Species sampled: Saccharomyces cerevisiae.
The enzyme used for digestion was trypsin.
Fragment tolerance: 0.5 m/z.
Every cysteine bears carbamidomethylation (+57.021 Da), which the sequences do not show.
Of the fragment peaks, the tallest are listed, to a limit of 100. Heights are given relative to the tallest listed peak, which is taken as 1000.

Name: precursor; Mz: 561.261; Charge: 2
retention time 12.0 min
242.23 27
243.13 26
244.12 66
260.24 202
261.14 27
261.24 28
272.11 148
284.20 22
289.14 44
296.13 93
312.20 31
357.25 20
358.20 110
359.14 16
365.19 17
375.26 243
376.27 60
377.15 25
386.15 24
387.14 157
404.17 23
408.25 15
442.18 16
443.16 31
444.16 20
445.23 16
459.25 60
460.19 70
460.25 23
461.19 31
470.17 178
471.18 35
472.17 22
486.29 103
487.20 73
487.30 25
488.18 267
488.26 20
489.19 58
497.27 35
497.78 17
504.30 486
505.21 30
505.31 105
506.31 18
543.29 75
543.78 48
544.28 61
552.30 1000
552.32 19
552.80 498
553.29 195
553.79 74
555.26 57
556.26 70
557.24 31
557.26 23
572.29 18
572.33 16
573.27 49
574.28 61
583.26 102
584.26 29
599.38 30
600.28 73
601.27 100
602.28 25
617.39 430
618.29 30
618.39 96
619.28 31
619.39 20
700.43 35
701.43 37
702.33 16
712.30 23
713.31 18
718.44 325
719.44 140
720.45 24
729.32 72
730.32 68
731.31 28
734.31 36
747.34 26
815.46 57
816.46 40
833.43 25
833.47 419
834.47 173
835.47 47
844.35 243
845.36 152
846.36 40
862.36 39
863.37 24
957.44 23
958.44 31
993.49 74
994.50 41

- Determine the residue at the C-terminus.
  Lysine [K].

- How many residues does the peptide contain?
  Number of residues: 9.

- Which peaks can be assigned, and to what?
  - y2, 260.24
- y3, 375.26
- y4, 504.30
- y5, 617.39
- y6, 718.44
- y7, 833.47
- y8, 993.49
- b2, 289.14
- b3, 404.17
- b4, 505.21
- b5, 618.29
- b6, 747.34
- b7, 862.36
- y2-18, 242.23
- y3-17, 358.20
- y4-18, 486.29
- y5-18, 599.38
- y6-18, 700.43
- y6-17, 701.43
- y7-18, 815.46
- b2-17, 272.11
- b3-18, 386.15
- b3-17, 387.14
- b4-17, 488.18
- b5-17, 601.27
- b6-18, 729.32
- b7-18, 844.35
- b8-18, 957.44
- b8-17, 958.44
- parent-18^2, 552.30
- y3-17 iso1, 359.14
- b5-17 iso1, 602.28
- y6-17 iso1, 702.33
- y6 iso1, 719.44
- y7 iso1, 834.47
- b7 iso1, 863.37
- y8 iso1, 994.50

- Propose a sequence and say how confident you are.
  QCDTLEDLK
ID confidence: firm